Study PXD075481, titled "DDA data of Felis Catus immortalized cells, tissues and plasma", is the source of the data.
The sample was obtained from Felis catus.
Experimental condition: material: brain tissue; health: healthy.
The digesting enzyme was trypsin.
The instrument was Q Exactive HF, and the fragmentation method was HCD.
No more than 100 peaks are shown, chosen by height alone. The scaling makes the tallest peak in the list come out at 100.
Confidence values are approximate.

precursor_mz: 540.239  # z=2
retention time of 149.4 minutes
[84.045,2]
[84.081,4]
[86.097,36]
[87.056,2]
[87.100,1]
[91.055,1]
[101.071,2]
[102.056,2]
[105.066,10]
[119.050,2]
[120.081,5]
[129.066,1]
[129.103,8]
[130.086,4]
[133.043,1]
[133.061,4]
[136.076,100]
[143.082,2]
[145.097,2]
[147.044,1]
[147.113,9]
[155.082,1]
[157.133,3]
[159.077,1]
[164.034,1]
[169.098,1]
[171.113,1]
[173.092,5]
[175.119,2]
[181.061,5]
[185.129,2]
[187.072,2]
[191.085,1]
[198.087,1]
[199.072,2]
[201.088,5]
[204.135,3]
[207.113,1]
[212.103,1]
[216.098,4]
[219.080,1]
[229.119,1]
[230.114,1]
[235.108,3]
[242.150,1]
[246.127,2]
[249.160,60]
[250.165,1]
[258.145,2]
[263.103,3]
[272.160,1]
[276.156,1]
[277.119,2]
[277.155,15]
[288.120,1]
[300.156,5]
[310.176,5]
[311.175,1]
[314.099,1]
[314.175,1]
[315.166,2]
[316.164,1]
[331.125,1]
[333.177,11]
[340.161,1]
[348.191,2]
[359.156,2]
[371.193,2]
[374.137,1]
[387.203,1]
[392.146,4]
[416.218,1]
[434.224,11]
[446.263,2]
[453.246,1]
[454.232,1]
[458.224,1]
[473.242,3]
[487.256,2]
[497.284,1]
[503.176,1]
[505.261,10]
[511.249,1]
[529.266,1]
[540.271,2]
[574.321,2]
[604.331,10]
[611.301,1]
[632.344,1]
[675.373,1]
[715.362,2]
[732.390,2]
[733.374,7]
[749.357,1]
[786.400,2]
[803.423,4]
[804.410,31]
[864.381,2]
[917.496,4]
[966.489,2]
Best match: SQDFEYYK
Confidence: 95%
Modifications: none; Elemental formula: C50H66N10O17; Theoretical neutral mass: 1078.4607 Da; Matched intensity: 34%; Backbone bonds with an ion: 5 of 7; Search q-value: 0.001; Neutral mass: 1078.463 Da
Assigned peaks: 84.045 immonium E-H2O, 84.081 immonium K-NH3, 101.071 immonium Q, 102.056 immonium E, 120.081 immonium F, 129.103 y1-H2O, 130.086 y1-NH3, 136.076 immonium Y, 147.113 y1, 198.087 b2-H2O, 199.072 b2-NH3, 216.098 b2, 310.176 y2, 314.099 b3-NH3, 331.125 b3, 374.137 internal DFE-H2O, 392.146 internal DFE, 473.242 y3, 749.357 y5, 864.381 y6
Apparently also in the isolation window: YLAEVATGEK (2+), giving 276.156 y2, 277.155 b2, 333.177 y3, 348.191 b3, 434.224 y4, 505.261 y5, 604.331 y6, 733.374 y7, 804.410 y8, 917.496 y9